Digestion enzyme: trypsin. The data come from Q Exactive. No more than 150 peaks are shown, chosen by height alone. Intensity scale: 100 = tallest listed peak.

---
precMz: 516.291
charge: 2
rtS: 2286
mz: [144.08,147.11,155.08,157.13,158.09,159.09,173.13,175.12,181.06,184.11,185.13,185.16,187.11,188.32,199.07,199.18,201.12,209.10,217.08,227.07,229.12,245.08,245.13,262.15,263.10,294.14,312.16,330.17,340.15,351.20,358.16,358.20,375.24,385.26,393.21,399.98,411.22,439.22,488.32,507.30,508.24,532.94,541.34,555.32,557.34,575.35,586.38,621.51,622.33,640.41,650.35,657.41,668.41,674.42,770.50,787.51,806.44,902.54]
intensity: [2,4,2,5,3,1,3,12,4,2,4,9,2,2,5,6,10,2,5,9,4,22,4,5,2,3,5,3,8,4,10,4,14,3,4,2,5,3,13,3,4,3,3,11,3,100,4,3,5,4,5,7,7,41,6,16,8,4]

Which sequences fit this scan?
  EDLVSLLSR: high

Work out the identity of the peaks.
m/z 175.12: y1
m/z 262.15: y2
m/z 375.24: y3
m/z 488.32: y4
m/z 575.35: y5
m/z 674.42: y6
m/z 787.51: y7
m/z 902.54: y8
m/z 245.08: b2
m/z 358.16: b3
m/z 158.09: y1-NH3
m/z 245.13: y2-NH3
m/z 358.20: y3-NH3
m/z 557.34: y5-H2O
m/z 227.07: b2-H2O
m/z 340.15: b3-H2O
m/z 439.22: b4-H2O
m/z 217.08: a2
m/z 330.17: a3
m/z 173.13: SL-CO internal
m/z 187.11: VS internal
m/z 201.12: SL internal
m/z 229.12: DL internal
Probable second peptide in the scan: REVVAIASAALDGFK, 3+, precursor 516.29. Ions: y1 147.11, y3 351.20, b5 555.32, y6 650.35, b6 668.41